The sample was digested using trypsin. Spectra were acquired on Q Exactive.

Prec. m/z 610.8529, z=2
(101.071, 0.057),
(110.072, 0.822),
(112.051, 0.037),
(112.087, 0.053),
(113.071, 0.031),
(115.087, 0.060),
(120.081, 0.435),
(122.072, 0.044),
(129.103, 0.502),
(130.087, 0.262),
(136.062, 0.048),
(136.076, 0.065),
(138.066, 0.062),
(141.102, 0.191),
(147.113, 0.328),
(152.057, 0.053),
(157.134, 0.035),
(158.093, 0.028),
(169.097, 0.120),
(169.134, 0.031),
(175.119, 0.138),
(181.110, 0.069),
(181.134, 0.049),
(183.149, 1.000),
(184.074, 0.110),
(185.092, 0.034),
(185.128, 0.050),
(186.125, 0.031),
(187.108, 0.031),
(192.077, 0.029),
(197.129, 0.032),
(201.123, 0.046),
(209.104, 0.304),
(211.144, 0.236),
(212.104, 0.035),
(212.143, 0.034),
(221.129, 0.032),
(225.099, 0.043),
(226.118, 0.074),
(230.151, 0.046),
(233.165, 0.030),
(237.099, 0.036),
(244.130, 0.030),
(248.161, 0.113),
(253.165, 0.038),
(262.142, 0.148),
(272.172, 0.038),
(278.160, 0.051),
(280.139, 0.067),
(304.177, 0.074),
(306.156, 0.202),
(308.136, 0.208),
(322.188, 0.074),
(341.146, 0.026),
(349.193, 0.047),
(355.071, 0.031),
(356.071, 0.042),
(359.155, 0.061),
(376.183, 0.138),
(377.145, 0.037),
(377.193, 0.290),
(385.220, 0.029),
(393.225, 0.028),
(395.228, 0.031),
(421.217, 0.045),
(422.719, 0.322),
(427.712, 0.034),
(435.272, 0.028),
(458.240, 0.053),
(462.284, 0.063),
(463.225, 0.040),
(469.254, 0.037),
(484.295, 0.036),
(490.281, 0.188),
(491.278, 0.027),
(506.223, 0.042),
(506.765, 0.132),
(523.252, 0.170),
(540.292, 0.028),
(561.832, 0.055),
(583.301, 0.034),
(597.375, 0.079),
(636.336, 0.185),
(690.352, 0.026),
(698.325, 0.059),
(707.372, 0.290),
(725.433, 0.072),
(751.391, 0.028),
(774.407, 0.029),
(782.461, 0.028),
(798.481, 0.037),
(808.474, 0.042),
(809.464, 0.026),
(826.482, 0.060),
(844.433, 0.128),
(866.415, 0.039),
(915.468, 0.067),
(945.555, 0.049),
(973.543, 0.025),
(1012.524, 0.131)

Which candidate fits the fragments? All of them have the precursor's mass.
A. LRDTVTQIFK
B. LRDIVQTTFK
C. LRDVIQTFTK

Answer: C, LRDVIQTFTK. The b and y ion matches total 2 for A, 6 for B and 9 for C.

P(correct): 99%
Peak identities:
101.071: Q immonium
112.087: R-NH3 immonium
120.081: F immonium
129.103: y1-H2O
130.087: y1-NH3
147.113: y1
230.151: y2-H2O
248.161: y2
253.165: b2-NH3
385.220: b3
395.228: y3
484.295: b4
597.375: b5
725.433: b6
798.481: a7
808.474: b7-H2O
809.464: b7-NH3
826.482: b7
945.555: a8
973.543: b8